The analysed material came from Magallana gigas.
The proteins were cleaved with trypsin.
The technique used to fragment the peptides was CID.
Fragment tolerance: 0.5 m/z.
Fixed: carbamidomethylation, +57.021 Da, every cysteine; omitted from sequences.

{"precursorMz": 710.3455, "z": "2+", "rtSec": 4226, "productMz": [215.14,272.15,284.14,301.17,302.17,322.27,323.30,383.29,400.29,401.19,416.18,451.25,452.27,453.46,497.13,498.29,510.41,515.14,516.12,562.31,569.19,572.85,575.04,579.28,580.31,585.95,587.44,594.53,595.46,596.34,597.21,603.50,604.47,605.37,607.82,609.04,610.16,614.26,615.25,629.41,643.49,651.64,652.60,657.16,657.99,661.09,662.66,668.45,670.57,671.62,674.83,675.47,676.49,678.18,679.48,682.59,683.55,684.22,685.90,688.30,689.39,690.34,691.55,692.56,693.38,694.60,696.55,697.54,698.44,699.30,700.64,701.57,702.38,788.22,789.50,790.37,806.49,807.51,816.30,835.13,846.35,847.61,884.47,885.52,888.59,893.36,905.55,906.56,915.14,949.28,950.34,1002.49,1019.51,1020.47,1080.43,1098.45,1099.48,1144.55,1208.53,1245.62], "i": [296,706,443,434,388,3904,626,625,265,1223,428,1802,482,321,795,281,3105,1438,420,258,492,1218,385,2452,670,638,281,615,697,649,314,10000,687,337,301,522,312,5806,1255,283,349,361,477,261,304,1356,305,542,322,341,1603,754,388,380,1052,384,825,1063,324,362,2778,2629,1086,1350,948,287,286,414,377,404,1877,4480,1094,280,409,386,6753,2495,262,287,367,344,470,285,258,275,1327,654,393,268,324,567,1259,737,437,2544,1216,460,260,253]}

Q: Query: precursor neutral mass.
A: 1418.676 Da [(m/z − 1.00728) × 2].

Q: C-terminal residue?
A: Arginine [R].

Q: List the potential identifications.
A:
  (+42.01)-GDGENVVQKEFR (0.99)

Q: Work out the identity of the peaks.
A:
| m/z | ion |
|---|---|
| 322.27 | y2+ |
| 451.25 | y3+ |
| 579.28 | y4+ |
| 806.49 | y6+ |
| 905.55 | y7+ |
| 1019.51 | y8+ |
| 510.41 | y8++ |
| 603.50 | y10++ |
| 661.09 | y11++ |
| 215.14 | b2+ |
| 272.15 | b3+ |
| 401.19 | b4+ |
| 515.14 | b5+ |
| 614.26 | b6+ |
| 1098.45 | b10+ |
| 1245.62 | b11+ |
| 562.31 | y4-NH3+ |
| 689.39 | y5-H2O+ |
| 789.50 | y6-NH3+ |
| 888.59 | y7-NH3+ |
| 497.13 | b5-H2O+ |
| 1080.43 | b10-H2O+ |
| 701.57 | prec-H2O++ |
| 452.27 | y3+ 13C |
| 516.12 | b5+ 13C |
| 580.31 | y4+ 13C |
| 615.25 | b6+ 13C |
| 807.51 | y6+ 13C |
| 906.56 | y7+ 13C |
| 1020.47 | y8+ 13C |
| 1099.48 | b10+ 13C |

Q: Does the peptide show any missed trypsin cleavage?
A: The chain stayed uncut after K9, which makes 1.

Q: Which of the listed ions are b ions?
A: b2, b3, b4, b5, b6, b10 and b11.

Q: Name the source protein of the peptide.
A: NADH dehydrogenase [ubiquinone] 1 beta subcomplex subunit 10 (A0A8W8MTE9), residues 2 to 13.